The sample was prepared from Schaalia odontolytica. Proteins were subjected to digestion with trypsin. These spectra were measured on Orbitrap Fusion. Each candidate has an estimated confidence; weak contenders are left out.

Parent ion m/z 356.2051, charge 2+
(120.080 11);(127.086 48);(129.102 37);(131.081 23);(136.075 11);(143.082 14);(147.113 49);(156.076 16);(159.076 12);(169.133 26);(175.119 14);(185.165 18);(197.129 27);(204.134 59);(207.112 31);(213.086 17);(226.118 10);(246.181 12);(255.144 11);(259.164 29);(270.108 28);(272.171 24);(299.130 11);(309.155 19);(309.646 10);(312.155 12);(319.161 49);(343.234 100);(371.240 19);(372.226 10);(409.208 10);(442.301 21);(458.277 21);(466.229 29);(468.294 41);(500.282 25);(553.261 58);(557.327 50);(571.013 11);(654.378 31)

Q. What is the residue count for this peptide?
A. A total of 7 residues.

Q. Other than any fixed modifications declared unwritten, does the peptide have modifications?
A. The answer is no.

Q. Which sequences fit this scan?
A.
* GPDVPVK (prob. 99%)

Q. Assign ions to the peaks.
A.
  127.086 a2
  129.102 y1-18
  147.113 y1
  246.181 y2
  270.108 b3
  312.155 int. PDV
  343.234 y3
  409.208 int. PDVP
  442.301 y4
  466.229 b5
  557.327 y5
  654.378 y6

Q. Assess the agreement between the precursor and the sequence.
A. Computed m/z 356.2054, giving -0.9 ppm error.

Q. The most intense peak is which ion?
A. m/z 343.234 is due to y3, that is, the last 3 residues (PVK), charge 1+.

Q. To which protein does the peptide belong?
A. Malate dehydrogenase (CYJ22_08380, A0A2I1HYR1), residues 31 to 37 (shared; other genes: 1).

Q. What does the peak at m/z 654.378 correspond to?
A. m/z 654.378 is labelled y6, which refers to the last 6 residues (PDVPVK), charge 1+.